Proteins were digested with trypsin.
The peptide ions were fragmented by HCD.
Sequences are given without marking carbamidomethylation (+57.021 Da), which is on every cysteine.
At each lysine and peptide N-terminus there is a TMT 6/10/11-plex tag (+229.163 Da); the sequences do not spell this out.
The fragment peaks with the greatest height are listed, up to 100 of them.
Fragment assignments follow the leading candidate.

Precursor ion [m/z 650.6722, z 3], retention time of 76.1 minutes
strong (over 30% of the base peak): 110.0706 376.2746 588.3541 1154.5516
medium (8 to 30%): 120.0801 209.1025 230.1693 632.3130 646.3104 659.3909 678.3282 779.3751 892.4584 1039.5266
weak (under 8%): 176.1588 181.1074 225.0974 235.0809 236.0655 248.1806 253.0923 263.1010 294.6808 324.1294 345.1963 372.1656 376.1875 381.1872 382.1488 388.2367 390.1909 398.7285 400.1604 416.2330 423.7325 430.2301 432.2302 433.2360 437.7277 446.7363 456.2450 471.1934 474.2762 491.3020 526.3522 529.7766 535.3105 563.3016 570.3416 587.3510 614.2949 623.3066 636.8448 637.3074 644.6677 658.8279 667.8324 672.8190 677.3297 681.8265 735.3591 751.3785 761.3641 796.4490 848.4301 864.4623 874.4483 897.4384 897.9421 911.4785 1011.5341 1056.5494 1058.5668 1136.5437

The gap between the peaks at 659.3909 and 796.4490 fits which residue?
A gap of 137.0581 fits histidine (H), residue mass 137.0589.

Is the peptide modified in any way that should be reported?
Nope.

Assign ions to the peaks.
376.2746 -> y1; 491.3020 -> y2; 588.3541 -> y3; 294.6808 -> y3(2+); 659.3909 -> y4; 796.4490 -> y5; 398.7285 -> y5(2+); 911.4785 -> y6; 456.2450 -> y6(2+); 529.7766 -> y7(2+); 636.8448 -> y9(2+); 345.1963 -> b1; 416.2330 -> b2; 563.3016 -> b3; 678.3282 -> b4; 779.3751 -> b5; 892.4584 -> b6; 1039.5266 -> b7; 1154.5516 -> b8; 646.3104 -> b9(2+); 681.8265 -> b10(2+); 474.2762 -> y2-NH3; 570.3416 -> y3-H2O; 761.3641 -> b5-H2O; 874.4483 -> b6-H2O; 1136.5437 -> b8-H2O; 637.3074 -> b9-H2O(2+); 672.8190 -> b10-H2O(2+); 388.2367 -> a2; 535.3105 -> a3; 751.3785 -> a5; 864.4623 -> a6; 1011.5341 -> a7; 644.6677 -> p-H2O(3+); 181.1074 -> internal-HA-CO; 209.1025 -> internal-HA; 225.0974 -> internal-DH-CO; 253.0923 -> internal-DH; 263.1010 -> internal-FD; 324.1294 -> internal-DHA; 376.1875 -> internal-LFD; 400.1604 -> internal-FDH; 110.0706 -> imm(H); 120.0801 -> imm(F); 230.1693 -> intact tag

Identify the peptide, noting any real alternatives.
DAFDTLFDHAPDK
Probability: 0.99